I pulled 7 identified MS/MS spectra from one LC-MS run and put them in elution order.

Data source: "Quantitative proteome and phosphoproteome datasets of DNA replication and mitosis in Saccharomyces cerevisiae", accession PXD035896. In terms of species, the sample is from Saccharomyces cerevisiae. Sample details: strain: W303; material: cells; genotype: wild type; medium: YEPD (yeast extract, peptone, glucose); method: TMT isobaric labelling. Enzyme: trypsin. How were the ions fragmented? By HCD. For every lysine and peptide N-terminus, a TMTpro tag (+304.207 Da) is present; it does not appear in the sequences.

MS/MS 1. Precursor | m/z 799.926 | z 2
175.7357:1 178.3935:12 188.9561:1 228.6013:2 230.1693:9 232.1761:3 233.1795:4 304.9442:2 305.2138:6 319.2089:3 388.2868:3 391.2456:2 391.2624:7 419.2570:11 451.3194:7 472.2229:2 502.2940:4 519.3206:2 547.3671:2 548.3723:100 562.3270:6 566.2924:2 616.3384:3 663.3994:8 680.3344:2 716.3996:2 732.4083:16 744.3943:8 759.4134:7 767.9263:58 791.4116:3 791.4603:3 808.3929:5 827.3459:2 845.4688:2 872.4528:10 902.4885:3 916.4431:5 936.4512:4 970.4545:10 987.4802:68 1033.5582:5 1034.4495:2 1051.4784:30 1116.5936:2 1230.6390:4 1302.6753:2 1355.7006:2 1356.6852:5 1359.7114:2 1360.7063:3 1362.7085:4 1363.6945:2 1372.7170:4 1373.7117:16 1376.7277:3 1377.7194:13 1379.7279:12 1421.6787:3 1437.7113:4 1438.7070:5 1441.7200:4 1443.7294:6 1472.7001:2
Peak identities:
451.32: y1
548.37: y2
663.40: y3
791.46: y4
1033.56: y6
419.26: b1
566.29: b2
680.33: b3
808.39: b4
936.45: b5
1051.48: b6
902.49: y5-NH3
1116.59: y7-CH4SO
502.29: b2-CH4SO
616.34: b3-CH4SO
744.39: b4-CH4SO
872.45: b5-CH4SO
987.48: b6-CH4SO
1034.45: b6-NH3
391.26: a1
767.93: prec-CH4SO^2
791.41: prec-NH3^2
305.21: whole tag
Plausible peptides:
  NM(ox)NQQDPK, 0.99

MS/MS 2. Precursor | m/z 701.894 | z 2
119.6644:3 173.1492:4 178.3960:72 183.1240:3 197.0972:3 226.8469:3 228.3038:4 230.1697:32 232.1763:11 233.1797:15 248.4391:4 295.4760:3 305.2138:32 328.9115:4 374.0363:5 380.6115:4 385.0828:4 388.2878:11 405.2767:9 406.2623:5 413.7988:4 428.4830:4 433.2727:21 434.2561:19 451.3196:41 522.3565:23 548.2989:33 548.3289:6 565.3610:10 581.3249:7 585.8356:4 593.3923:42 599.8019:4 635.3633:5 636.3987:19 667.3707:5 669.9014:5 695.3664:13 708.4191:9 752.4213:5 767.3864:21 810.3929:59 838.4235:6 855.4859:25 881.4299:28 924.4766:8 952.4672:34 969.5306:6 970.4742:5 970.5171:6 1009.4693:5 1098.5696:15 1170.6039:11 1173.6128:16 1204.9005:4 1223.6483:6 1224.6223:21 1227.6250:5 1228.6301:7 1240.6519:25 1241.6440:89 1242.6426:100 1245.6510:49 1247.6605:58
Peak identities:
451.32: y1
522.36: y2
593.39: y3
708.42: y4
855.49: y5
970.52: y6
433.27: b1
548.30: b2
695.37: b3
810.39: b4
881.43: b5
952.47: b6
405.28: a1
667.37: a3
924.48: a6
305.21: whole tag
Plausible peptides:
  QDFDAAK, 0.99

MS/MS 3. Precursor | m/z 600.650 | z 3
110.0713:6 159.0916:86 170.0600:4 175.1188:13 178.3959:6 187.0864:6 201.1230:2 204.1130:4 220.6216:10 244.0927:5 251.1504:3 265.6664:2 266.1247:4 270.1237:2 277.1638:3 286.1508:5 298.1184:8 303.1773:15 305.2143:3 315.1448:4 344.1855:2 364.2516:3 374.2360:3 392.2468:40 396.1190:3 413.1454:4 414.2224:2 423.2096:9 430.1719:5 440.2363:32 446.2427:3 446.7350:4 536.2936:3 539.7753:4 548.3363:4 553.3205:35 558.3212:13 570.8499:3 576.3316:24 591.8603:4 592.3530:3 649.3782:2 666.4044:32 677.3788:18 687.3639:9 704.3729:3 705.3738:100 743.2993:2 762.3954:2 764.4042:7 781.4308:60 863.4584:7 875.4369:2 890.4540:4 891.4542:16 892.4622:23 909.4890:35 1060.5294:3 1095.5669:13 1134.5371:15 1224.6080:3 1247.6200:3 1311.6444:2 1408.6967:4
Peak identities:
175.12: y1
303.18: y2
440.24: y3
220.62: y3^2
553.32: y4
277.16: y4^2
666.40: y5
781.43: y6
909.49: y7
1095.57: y8
1224.61: y9
1311.64: y10
1408.70: y11
392.25: b1
576.33: b3
705.37: b4
891.45: b5
1134.54: b7
1247.62: b8
286.15: y2-NH3
423.21: y3-NH3
536.29: y4-NH3
649.38: y5-NH3
764.40: y6-NH3
892.46: y7-NH3
446.24: y7-H2O^2
446.74: y7-NH3^2
539.78: y8-NH3^2
558.32: b3-H2O
687.36: b4-H2O
364.25: a1
548.34: a3
677.38: a4
863.46: a5
244.09: internal-QD
251.15: internal-IH
266.12: internal-HQ
315.14: internal-WQ
430.17: internal-WQD
743.30: internal-PSEWQD
110.07: imm(H)
159.09: imm(W)
305.21: whole tag
Plausible peptides:
  SPSEWQDIIHQR, 0.99

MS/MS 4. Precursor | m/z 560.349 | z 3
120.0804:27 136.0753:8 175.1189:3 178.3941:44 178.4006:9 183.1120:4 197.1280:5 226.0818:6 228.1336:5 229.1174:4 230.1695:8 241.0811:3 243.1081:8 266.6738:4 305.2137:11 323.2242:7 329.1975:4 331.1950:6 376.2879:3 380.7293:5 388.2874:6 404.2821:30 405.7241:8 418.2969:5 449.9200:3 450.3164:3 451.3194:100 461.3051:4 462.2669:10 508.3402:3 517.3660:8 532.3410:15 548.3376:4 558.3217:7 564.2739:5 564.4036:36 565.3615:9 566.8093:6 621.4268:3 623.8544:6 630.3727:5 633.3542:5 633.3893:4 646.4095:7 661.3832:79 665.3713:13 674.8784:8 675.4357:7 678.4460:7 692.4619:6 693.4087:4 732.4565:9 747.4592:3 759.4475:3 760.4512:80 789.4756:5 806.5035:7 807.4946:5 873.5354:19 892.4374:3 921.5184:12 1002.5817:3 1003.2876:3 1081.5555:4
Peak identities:
451.32: y1
564.40: y2
692.46: y3
806.50: y4
404.28: b1
532.34: b2
661.38: b3
760.45: b4
873.54: b5
675.44: y3-NH3
789.48: y4-NH3
376.29: a1
633.39: a3
732.46: a4
228.13: internal-IN
229.12: internal-EV
243.11: internal-NQ
305.21: whole tag
Plausible peptides:
  VQEVINQIK, 0.99

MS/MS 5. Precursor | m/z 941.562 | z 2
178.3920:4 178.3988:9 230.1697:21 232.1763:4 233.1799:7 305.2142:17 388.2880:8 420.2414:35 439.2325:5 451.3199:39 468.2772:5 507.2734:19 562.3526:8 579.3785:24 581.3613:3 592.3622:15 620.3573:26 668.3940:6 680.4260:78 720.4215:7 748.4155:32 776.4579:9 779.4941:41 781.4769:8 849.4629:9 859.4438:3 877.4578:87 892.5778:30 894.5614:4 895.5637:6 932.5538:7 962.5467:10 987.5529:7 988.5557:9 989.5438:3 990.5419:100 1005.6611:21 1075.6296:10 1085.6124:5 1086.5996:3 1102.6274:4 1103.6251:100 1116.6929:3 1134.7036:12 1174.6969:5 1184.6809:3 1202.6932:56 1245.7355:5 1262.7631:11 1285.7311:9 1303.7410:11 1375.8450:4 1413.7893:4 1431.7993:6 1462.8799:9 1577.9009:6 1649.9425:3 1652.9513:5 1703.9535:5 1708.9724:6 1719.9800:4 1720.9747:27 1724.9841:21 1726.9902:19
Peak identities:
451.32: y1
579.38: y2
680.43: y3
779.49: y4
892.58: y5
1005.66: y6
1134.70: y7
1262.76: y8
1375.85: y9
1462.88: y10
420.24: b1
507.27: b2
620.36: b3
748.42: b4
877.46: b5
990.54: b6
1103.63: b7
1202.69: b8
1303.74: b9
1431.80: b10
562.35: y2-NH3
1116.69: y7-H2O
1245.74: y8-NH3
859.44: b5-H2O
1085.61: b7-H2O
1086.60: b7-NH3
1184.68: b8-H2O
1285.73: b9-H2O
1413.79: b10-H2O
592.36: a3
720.42: a4
849.46: a5
962.55: a6
1075.63: a7
1174.70: a8
932.55: prec-H2O^2
305.21: whole tag
Plausible peptides:
  DSLQELLVTQK, 0.99

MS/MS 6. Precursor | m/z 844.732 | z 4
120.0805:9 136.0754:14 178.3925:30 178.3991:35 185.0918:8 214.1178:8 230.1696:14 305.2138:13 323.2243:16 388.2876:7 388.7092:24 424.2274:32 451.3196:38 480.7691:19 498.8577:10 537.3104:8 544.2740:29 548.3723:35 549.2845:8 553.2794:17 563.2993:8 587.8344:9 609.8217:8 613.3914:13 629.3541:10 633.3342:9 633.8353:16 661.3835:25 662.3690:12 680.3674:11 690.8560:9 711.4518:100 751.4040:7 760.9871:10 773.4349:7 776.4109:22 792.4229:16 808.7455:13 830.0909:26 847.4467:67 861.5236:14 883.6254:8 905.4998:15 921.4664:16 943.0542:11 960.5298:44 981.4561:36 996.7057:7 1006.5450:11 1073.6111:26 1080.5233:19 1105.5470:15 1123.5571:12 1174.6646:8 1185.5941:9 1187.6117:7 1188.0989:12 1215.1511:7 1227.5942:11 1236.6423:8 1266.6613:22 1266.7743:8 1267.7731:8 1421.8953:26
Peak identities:
451.32: y1
883.63: y2
996.71: y3
498.86: y3^2
613.39: y5^2
1421.90: y7
711.45: y7^2
760.99: y8^2
861.52: y10^2
943.05: y11^2
549.28: b2
662.37: b3
776.41: b4
847.45: b5
960.53: b6
1073.61: b7
1174.66: b8
136.08: imm(Y)
305.21: whole tag
Plausible peptides:
  DELNALLTTSEYSNVPVNDIKK, 0.90

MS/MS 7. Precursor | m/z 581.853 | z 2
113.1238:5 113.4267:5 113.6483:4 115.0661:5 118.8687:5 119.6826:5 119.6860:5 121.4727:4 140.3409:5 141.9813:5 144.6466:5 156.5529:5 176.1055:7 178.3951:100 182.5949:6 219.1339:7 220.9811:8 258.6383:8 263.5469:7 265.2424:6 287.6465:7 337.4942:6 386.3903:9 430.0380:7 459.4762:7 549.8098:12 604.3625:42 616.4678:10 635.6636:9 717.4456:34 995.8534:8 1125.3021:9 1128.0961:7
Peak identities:
219.13: y2
604.36: b3
717.45: b4
Plausible peptides:
  ALDLLNSI, 0.90